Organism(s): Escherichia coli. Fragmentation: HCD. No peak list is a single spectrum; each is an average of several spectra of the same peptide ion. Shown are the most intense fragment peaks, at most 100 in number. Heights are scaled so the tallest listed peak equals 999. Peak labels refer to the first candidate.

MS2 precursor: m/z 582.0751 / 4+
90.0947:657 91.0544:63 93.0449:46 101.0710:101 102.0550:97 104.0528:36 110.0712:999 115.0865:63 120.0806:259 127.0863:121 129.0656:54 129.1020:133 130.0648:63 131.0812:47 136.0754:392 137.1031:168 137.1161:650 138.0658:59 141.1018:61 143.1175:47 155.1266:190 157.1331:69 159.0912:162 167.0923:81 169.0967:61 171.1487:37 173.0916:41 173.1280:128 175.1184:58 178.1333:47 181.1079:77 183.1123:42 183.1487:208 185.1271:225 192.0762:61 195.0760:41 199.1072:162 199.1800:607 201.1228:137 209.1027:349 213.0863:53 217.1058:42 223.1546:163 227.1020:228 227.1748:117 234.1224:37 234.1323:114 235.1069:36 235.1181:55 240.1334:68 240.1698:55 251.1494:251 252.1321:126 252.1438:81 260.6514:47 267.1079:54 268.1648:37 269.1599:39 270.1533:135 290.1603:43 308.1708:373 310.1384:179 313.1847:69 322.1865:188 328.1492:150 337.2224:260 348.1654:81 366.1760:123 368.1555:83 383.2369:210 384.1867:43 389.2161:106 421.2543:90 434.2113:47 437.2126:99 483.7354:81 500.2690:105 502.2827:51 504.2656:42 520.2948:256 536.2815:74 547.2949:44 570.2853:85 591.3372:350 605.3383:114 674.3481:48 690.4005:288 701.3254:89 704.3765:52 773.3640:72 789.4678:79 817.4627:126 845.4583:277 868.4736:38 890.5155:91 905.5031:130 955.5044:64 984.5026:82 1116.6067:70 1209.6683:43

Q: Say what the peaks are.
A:
| m/z | ion |
|---|---|
| 155.1266 | y1 |
| 270.1533 | y2 |
| 383.2369 | y3 |
| 520.2948 | y4 |
| 260.6514 | y4++ |
| 591.3372 | y5 |
| 690.4005 | y6 |
| 789.4678 | y7 |
| 890.5155 | y8 |
| 1116.6067 | y10 |
| 227.1748 | b2 |
| 845.4583 | b7 |
| 500.2690 | b9++ |
| 1209.6683 | b11 |
| 605.3383 | b11++ |
| 137.1161 | y1-H2O |
| 252.1438 | y2-H2O |
| 502.2827 | y4-H2O |
| 199.1800 | a2 |
| 817.4627 | a7 |
| 252.1321 | internal PGP |
| 268.1648 | internal GPL |
| 308.1708 | internal VAH |
| 310.1384 | internal PET-H2O |
| 322.1865 | internal AHL |
| 328.1492 | internal PET |
| 366.1760 | internal HLD |
| 368.1555 | internal TEH |
| 421.2543 | internal VAHL |
| 437.2126 | internal AHLD |
| 504.2656 | internal K[Label:13C(6)15N(2)]TEH |
| 102.0550 | E immonium |
| 110.0712 | H immonium |

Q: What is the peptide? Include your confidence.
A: LIDK[Label:13C(6)15N(2)]TEHPGPLPETVVAHLDK[Label:13C(6)15N(2)], probability 0.99

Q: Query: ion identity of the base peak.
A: m/z 110.0712 is labelled H immonium, which refers to the immonium ion of histidine.

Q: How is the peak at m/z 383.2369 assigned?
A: The peak at m/z 383.2369 is the ion y3, which here means the last 3 residues (LDK), charge 1+.

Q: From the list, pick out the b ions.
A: b2, b7, b9 and b11.

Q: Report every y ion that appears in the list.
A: y1, y2, y3, y4, y5, y6, y7, y8 and y10.